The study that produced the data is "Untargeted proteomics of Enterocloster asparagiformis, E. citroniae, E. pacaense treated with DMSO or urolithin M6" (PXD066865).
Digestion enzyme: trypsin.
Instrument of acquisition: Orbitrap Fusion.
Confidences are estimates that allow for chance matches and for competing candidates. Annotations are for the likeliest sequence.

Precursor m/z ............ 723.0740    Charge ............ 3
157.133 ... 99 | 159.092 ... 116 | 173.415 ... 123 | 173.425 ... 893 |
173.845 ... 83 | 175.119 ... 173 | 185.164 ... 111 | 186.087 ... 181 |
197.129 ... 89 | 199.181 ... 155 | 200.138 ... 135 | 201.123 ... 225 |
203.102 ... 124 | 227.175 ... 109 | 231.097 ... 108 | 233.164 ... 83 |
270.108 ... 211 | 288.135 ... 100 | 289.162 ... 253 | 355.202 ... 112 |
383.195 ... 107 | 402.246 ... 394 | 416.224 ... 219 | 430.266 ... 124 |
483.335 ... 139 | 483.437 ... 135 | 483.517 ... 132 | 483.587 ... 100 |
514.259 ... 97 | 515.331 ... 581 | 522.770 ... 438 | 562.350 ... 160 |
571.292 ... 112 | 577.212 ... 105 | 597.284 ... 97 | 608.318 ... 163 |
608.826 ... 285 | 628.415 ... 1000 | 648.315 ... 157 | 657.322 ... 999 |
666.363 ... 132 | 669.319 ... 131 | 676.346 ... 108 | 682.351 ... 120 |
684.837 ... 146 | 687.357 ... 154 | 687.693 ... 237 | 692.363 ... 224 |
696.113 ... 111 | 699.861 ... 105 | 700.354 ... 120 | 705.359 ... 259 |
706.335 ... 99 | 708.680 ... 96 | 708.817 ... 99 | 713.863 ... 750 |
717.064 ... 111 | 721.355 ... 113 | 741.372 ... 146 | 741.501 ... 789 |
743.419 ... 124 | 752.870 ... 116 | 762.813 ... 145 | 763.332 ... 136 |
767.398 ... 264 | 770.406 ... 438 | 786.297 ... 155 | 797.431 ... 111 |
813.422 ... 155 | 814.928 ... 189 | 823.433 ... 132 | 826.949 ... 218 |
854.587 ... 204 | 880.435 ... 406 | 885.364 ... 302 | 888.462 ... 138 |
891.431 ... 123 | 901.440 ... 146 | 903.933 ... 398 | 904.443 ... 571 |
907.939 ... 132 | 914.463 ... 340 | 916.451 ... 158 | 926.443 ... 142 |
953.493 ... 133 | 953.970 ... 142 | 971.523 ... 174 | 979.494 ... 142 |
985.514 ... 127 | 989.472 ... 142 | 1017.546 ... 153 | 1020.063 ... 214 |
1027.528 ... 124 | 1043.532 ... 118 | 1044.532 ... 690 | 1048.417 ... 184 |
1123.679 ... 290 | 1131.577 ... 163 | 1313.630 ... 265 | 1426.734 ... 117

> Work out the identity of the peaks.
y1 175.12
internal II-CO 199.18
internal ET-CO 203.10
internal II 227.18
internal ET 231.10
internal DPG 270.11
y3 289.16
internal PGDI 383.20
y4 402.25
b9-NH3^2+ 514.26
y5 515.33
b9^2+ 522.77
y11^2+ 562.35
b10^2+ 571.29
y6 628.42
b12-H2O^2+ 648.32
b12^2+ 657.32
b13-NH3^2+ 705.36
b13^2+ 713.86
p-H2O^3+ 717.06
y7 741.50
b14^2+ 770.41
b15^2+ 826.95
y8 854.59
y19^2+ 1020.06
b9 1044.53
y11 1123.68
b12 1313.63
b13 1426.73

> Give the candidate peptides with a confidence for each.
KDVIRETSDPGDIIILLGGR - 0.99

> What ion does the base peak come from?
Ion: y6. m/z: 628.415. Corresponds to the last 6 residues (ILLGGR), charge 1+.